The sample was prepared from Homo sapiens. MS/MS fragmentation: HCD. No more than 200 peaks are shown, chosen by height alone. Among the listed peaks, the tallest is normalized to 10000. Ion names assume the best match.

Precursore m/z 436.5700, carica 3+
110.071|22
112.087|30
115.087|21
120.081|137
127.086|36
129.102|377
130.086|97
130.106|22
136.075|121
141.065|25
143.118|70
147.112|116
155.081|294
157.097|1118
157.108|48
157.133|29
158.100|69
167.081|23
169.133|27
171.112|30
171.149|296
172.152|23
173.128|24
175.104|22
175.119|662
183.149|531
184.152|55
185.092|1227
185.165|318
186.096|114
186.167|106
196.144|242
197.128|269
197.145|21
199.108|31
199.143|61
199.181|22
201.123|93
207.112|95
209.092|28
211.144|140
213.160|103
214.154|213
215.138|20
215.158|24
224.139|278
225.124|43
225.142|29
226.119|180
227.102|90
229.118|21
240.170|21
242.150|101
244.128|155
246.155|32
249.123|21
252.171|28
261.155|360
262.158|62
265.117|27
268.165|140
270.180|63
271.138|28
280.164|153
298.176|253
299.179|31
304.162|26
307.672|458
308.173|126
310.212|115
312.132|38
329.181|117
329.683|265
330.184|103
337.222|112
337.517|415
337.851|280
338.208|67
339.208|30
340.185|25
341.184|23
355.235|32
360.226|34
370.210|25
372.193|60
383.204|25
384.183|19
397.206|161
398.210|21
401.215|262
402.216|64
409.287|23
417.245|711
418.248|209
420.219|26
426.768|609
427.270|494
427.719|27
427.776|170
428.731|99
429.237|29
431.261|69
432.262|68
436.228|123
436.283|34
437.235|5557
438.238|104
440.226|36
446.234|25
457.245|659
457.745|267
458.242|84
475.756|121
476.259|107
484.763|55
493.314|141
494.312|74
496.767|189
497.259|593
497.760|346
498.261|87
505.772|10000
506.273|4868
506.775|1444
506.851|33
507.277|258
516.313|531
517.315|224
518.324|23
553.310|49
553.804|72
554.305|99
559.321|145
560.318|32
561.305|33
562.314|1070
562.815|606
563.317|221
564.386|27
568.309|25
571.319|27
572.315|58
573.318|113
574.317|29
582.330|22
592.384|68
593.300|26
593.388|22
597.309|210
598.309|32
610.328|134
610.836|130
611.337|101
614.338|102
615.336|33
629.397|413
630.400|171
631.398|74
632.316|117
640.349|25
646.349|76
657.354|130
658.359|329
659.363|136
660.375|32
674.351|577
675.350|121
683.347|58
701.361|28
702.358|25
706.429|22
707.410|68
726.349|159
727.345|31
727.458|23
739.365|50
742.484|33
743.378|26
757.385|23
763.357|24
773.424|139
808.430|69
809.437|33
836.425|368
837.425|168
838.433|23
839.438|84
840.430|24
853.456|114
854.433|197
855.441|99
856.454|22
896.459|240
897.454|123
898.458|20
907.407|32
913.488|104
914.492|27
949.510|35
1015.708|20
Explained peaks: 175.119 (y1); 304.162 (y2); 401.215 (y3); 614.338 (y5); 307.672 (y5(2+)); 743.378 (y6); 372.193 (y6(2+)); 428.731 (y7(2+)); 913.488 (y8); 457.245 (y8(2+)); 505.772 (y9(2+)); 337.517 (y9(3+)); 562.314 (y10(2+)); 185.092 (b2); 298.176 (b3); 157.108 (y1-18); 383.204 (y3-18); 597.309 (y5-17); 726.349 (y6-17); 839.438 (y7-17); 420.219 (y7-17(2+)); 896.459 (y8-17); 496.767 (y9-18(2+)); 497.259 (y9-17(2+)); 553.310 (y10-18(2+)); 553.804 (y10-17(2+)); 167.081 (b2-18); 280.164 (b3-18); 157.097 (a2); 270.180 (a3); 127.086 (internal PG-28); 143.118 (internal GL-28); 155.081 (internal PG); 171.112 (internal GL); 183.149 (internal PI-28); 199.108 (internal PE-28); 209.092 (internal PE-18); 211.144 (internal PI); 227.102 (internal PE); 268.165 (internal IPG); 397.206 (internal PGLE); 440.226 (internal EGRP); 610.328 (internal PGLEGR); 112.087 (immonium R-17); 158.100 (a2+i); 184.152 (internal PI-28+i); 186.096 (b2+i); 299.179 (b3+i); 308.173 (y5(2+)+i); 337.851 (y9(3+)+i); 398.210 (internal PGLE+i); 402.216 (y3+i); 429.237 (y7(2+)+i); 457.745 (y8(2+)+i); 458.242 (y8(2+)+2i); 497.760 (y9-17(2+)+i); 498.261 (y9-17(2+)+2i); 506.273 (y9(2+)+i); 506.775 (y9(2+)+2i); 507.277 (y9(2+)+3i); 554.305 (y10-17(2+)+i); 562.815 (y10(2+)+i); 563.317 (y10(2+)+2i); 598.309 (y5-17+i); 611.337 (internal PGLEGR+i); 615.336 (y5+i); 897.454 (y8-17+i); 898.458 (y8-17+2i); 914.492 (y8+i)
Match: SPIPGLEGRPER
Confidence: high, 90%
Calculated mass: 1306.6993 Da; Share of listed intensity explained: 60%; Backbone bonds with an ion: 9 of 11; Taxon: Homo sapiens; Neutral mass: 1306.688 Da; Residues the ladder does not order: S1-P2, G8-R9